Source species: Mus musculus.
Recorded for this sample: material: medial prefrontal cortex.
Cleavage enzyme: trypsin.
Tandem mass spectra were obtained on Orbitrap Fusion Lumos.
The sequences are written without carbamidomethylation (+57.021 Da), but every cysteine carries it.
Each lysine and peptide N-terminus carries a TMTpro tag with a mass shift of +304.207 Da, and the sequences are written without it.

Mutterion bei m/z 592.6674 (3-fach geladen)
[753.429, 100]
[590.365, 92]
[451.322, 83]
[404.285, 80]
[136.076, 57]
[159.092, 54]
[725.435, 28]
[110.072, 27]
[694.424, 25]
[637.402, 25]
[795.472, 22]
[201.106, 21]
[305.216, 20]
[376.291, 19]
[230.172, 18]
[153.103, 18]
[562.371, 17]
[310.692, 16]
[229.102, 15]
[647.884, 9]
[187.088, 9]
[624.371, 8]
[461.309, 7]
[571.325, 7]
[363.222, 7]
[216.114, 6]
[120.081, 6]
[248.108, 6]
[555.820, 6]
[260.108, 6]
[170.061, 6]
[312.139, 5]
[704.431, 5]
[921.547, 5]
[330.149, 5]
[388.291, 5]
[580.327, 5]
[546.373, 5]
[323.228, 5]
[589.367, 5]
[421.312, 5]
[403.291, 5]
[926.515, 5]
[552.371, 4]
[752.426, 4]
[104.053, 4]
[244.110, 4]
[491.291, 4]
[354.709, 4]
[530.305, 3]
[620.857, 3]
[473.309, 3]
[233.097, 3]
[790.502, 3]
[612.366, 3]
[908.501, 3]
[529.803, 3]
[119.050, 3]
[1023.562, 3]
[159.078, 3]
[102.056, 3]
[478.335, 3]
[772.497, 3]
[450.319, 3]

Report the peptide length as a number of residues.
Residues: 9.

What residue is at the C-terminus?
Lysine, K.

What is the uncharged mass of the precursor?
The expression (m/z − 1.00728) × 3 evaluates to 1774.980 Da.

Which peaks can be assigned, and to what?
451.322 (y1), 637.402 (y2), 694.424 (y3), 795.472 (y4), 926.515 (y5), 1023.562 (y6), 404.285 (b1), 590.365 (b2), 753.429 (b3), 310.692 (y2-NH3^2), 908.501 (y5-H2O), 376.291 (a1), 562.371 (a2), 725.435 (a3), 159.078 (internal-TG), 201.106 (internal-PM-CO), 216.114 (internal-GW-CO), 229.102 (internal-PM), 233.097 (internal-MT), 244.110 (internal-GW), 312.139 (internal-PMT-H2O), 330.149 (internal-PMT), 104.053 (Imm-M), 136.076 (Imm-Y), 159.092 (Imm-W), 305.216 (cleaved tag)

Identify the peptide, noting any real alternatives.
VWYPMTGWK [0.99]